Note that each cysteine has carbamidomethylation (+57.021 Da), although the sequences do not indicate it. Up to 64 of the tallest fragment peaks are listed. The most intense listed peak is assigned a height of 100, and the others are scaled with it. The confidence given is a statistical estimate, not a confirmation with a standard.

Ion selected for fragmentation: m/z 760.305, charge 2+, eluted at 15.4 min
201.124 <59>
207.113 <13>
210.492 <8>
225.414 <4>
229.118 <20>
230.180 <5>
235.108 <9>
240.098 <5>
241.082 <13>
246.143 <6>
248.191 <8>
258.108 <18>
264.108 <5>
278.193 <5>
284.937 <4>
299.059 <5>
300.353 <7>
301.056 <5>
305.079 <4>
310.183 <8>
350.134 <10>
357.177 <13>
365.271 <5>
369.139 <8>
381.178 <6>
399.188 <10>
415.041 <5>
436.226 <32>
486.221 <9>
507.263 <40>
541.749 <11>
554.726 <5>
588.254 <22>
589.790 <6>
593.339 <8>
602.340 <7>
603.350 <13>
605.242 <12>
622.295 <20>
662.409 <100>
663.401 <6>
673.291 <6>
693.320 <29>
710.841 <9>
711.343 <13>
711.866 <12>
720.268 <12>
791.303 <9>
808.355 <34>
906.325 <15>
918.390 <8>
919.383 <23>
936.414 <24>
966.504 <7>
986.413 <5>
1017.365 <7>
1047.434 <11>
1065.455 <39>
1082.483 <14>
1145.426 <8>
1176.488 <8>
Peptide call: DLQEQDADAGS(+79.97)ER(+6.02)
Posterior probability: 99%
Runners-up: n/a
Theoretical neutral mass: 1518.5931 Da | Bonds covered: 9 of 12 | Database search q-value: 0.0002 | Species: Homo sapiens | Order not shown by the fragments: D1-L2, G10-S11, E12-R13
Peak annotations: y2 (310.18), y5 (605.24), y6 (720.27), y7 (791.30), y8 (906.33), b2 (229.12), b3 (357.18), b4 (486.22), b9 (986.41), y4-H3PO4 (436.23), y5-H3PO4 (507.26), y6-H3PO4 (622.30), y7-H3PO4 (693.32), y8-H3PO4 (808.36), y9-H3PO4 (936.41), y9-NH3 (1017.37), y10-H3PO4 (1065.46), y10-H2O (1145.43), a2 (201.12), int QE-H2O (240.10), int QE (258.11)

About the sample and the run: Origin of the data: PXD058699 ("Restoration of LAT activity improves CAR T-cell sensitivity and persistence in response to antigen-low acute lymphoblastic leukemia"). The biological source of the sample is Homo sapiens. The sample: strain: Jurkat (CD22BBz CAR clone) co-incubated with NALM6; material: cells; time: 15 min co-incubation; extract: phosphopeptides (TiO2 and Fe-NTA enrichment); fraction: high pH fraction 6. The proteins were cleaved with trypsin. The mass spectrometer used was Q Exactive HF-X, with HCD as the fragmentation method.